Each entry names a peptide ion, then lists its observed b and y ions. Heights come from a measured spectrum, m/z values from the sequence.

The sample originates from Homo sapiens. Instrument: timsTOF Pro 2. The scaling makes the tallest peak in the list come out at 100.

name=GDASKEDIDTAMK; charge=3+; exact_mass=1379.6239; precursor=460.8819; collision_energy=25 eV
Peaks
[244.09,16.4] "b3"
[278.15,18.5] "y2"
[283.14,30.5] "y5^2"
[331.12,23.6] "b4"
[349.19,43.3] "y3"
[450.24,59.3] "y4"
[459.22,22.2] "b5"
[466.20,19.3] "b9^2"
[525.76,28.0] "y9^2"
[552.25,21.1] "b11^2"
[565.27,100.0] "y5"
[569.28,39.6] "y10^2"
[588.26,18.9] "b6"
[604.79,68.8] "y11^2"
[662.31,28.4] "y12^2"
[678.35,18.5] "y6"
[703.29,72.7] "b7"
[793.38,29.1] "y7"
[816.37,33.1] "b8"
[922.42,54.5] "y8"
[931.40,3.6] "b9"
[1050.51,24.7] "y9"
[1103.49,12.4] "b11"
[1137.55,4.0] "y10"

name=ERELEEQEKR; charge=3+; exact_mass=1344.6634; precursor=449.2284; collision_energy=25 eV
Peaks
[280.66,80.0] "y4^2"
[303.21,86.7] "y2"
[345.18,48.6] "y5^2"
[393.69,70.5] "b6^2"
[415.19,70.5] "b3"
[432.26,67.6] "y3"
[466.25,72.4] "y7^2"
[528.28,91.4] "b4"
[560.32,100.0] "y4"
[586.28,38.1] "b9^2"
[608.82,60.9] "y9^2"
[657.32,65.7] "b5"
[689.36,41.9] "y5"
[786.36,23.8] "b6"
[818.40,9.5] "y6"
[1043.46,43.8] "b8"

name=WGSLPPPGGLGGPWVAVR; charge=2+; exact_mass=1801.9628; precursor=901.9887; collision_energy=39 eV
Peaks
[244.11,52.5] "b2"
[331.14,73.3] "b3"
[345.22,72.3] "y3"
[444.22,100.0] "b4"
[444.29,51.5] "y4"
[541.28,70.3] "b5"
[638.33,51.5] "b6"
[727.42,47.5] "y6"
[735.38,40.6] "b7"
[784.45,52.5] "y7"
[792.40,22.8] "b8"
[841.47,11.9] "y8"
[849.43,68.3] "b9"
[954.55,40.6] "y9"
[962.51,27.7] "b10"
[1011.57,45.6] "y10"
[1068.59,29.7] "y11"
[1076.55,29.7] "b12"
[1165.65,42.6] "y12"
[1262.70,50.5] "y13"
[1359.75,27.7] "y14"

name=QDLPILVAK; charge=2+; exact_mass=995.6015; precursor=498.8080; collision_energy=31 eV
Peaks
[218.15,17.2] "y2"
[244.09,26.7] "b2"
[317.22,17.0] "y3"
[357.18,14.3] "b3"
[430.30,40.0] "y4"
[543.39,14.6] "y5"
[567.31,17.8] "b5"
[640.44,100.0] "y6"
[680.40,15.2] "b6"
[753.52,12.8] "y7"
[779.47,5.4] "b7"
[868.55,14.8] "y8"

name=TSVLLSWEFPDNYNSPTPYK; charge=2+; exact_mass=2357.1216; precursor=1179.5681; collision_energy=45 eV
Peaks
[407.23,95.6] "y3"
[514.32,100.0] "b5"
[601.36,72.1] "b6"
[605.33,64.7] "y5"
[787.43,79.4] "b7"
[916.48,47.1] "b8"
[969.47,32.3] "y8"
[1063.55,16.2] "b9"
[1160.60,80.9] "b10"
[1295.59,14.7] "y11"

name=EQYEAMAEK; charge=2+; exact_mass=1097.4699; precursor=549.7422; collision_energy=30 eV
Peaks
[258.11,17.9] "b2"
[276.16,7.9] "y2"
[347.19,21.3] "y3"
[421.17,9.7] "b3"
[478.23,21.0] "y4"
[549.27,64.6] "y5"
[550.21,12.3] "b4"
[621.25,14.4] "b5"
[678.31,100.0] "y6"
[823.33,13.1] "b7"
[841.38,52.8] "y7"
[952.37,7.4] "b8"
[969.43,10.8] "y8"

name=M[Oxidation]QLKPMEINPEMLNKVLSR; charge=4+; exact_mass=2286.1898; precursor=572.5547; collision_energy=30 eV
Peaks
[276.10,6.6] "b2"
[301.70,5.1] "y5^2"
[375.24,27.1] "y3"
[389.19,33.2] "b3"
[437.71,65.3] "b7^2"
[474.30,29.6] "y4"
[480.79,31.1] "y8^2"
[494.25,23.0] "b8^2"
[517.28,28.6] "b4"
[545.31,40.3] "y9^2"
[551.28,100.0] "b9^2"
[593.83,39.3] "y10^2"
[599.80,27.5] "b10^2"
[602.40,31.6] "y5"
[614.33,22.4] "b5"
[650.86,45.4] "y11^2"
[664.32,36.2] "b11^2"
[707.40,43.9] "y12^2"
[716.44,20.9] "y6"
[729.84,12.2] "b12^2"
[745.37,19.4] "b6"
[771.92,37.3] "y13^2"
[829.53,69.9] "y7"
[837.44,37.3] "y14^2"
[843.41,22.4] "b14^2"
[874.42,45.4] "b7"
[885.97,27.1] "y15^2"
[960.57,23.0] "y8"
[987.50,40.8] "b8"
[1089.61,32.6] "y9"
[1101.54,34.2] "b9"
[1186.66,18.9] "y10"
[1300.70,13.8] "y11"
[1413.79,19.4] "y12"

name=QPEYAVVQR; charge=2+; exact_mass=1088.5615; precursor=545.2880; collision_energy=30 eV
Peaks
[303.18,13.6] "y2"
[355.16,15.5] "b3"
[402.25,35.6] "y3"
[501.31,100.0] "y4"
[572.35,87.4] "y5"
[735.41,35.0] "y6"
[864.46,25.2] "y7"
[961.51,12.0] "y8"

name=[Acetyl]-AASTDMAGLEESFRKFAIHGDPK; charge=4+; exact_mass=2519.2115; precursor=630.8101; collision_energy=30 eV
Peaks
[244.17,83.0] "y2"
[373.17,48.1] "b4"
[416.21,83.0] "y4"
[488.20,25.5] "b5"
[553.27,49.0] "y5"
[619.24,50.9] "b6"
[658.37,12.3] "y11^2"
[666.36,41.5] "y6"
[690.28,34.9] "b7"
[701.88,50.9] "y12^2"
[737.39,11.3] "y7"
[747.30,39.6] "b8"
[766.40,71.7] "y13^2"
[830.93,52.8] "y14^2"
[860.38,22.6] "b9"
[884.46,54.7] "y8"
[887.47,51.9] "y15^2"
[892.42,59.4] "b16^2"
[915.98,100.0] "y16^2"
[951.50,66.0] "y17^2"
[984.48,24.5] "b18^2"
[1017.02,36.8] "y18^2"
[1074.53,52.8] "y19^2"
[1125.05,50.0] "y20^2"

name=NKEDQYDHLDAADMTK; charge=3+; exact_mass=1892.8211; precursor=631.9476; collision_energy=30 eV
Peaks
[243.15,31.0] "b2"
[248.16,23.0] "y2"
[372.19,37.0] "b3"
[379.20,43.0] "y3"
[487.21,41.5] "b4"
[494.23,32.0] "y4"
[501.24,30.5] "y9^2"
[515.71,48.5] "b8^2"
[558.75,21.5] "y10^2"
[565.27,20.5] "y5"
[572.26,52.5] "b9^2"
[615.27,25.0] "b5"
[629.77,36.5] "b10^2"
[636.30,60.5] "y6"
[640.28,42.0] "y11^2"
[665.29,40.5] "b11^2"
[700.81,45.5] "b12^2"
[704.31,50.5] "y12^2"
[751.33,100.0] "y7"
[758.32,33.5] "b13^2"
[761.83,35.0] "y13^2"
[778.34,30.5] "b6"
[823.84,27.0] "b14^2"
[826.35,81.5] "y14^2"
[864.41,57.0] "y8"
[874.37,50.5] "b15^2"
[890.40,41.5] "y15^2"
[893.36,23.5] "b7"
[1001.47,16.0] "y9"
[1030.42,22.5] "b8"
[1116.50,11.5] "y10"

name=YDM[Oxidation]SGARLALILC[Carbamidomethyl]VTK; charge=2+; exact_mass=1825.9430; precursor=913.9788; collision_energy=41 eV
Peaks
[426.13,58.8] "b3"
[513.16,64.7] "b4"
[570.19,48.0] "b5"
[641.22,100.0] "b6"
[733.43,22.5] "y6"
[797.32,9.8] "b7"
[981.45,34.3] "b9"
[1186.73,48.0] "y10"
[1314.79,43.1] "y12"
[1401.82,9.8] "y13"

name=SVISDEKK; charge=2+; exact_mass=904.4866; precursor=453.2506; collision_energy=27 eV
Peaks
[275.21,10.1] "y2"
[404.25,9.1] "y3"
[519.28,4.6] "y4"
[606.31,68.6] "y5"
[719.39,100.0] "y6"
[759.39,2.5] "b7"
[818.46,7.6] "y7"

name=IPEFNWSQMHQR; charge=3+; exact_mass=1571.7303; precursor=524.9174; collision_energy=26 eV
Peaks
[303.18,45.5] "y2"
[393.69,31.3] "y6^2"
[440.24,21.7] "y3"
[543.75,44.9] "y8^2"
[571.28,23.2] "y4"
[617.28,47.5] "y9^2"
[681.80,82.3] "y10^2"
[699.34,42.9] "y5"
[730.33,100.0] "y11^2"
[786.37,39.4] "y6"
[787.38,21.7] "b6"
[972.45,23.7] "y7"
[1002.47,10.6] "b8"
[1086.49,52.0] "y8"
[1233.56,12.1] "y9"

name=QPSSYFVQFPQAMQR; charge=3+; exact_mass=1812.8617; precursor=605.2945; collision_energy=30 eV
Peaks
[226.12,79.5] "b2"
[563.25,95.2] "b5"
[633.31,77.1] "y5"
[710.31,68.7] "b6"
[730.37,74.7] "y6"
[809.38,34.9] "b7"
[877.43,78.3] "y7"
[937.44,32.5] "b8"
[1005.49,100.0] "y8"
[1084.51,90.4] "b9"
[1309.62,13.3] "b11"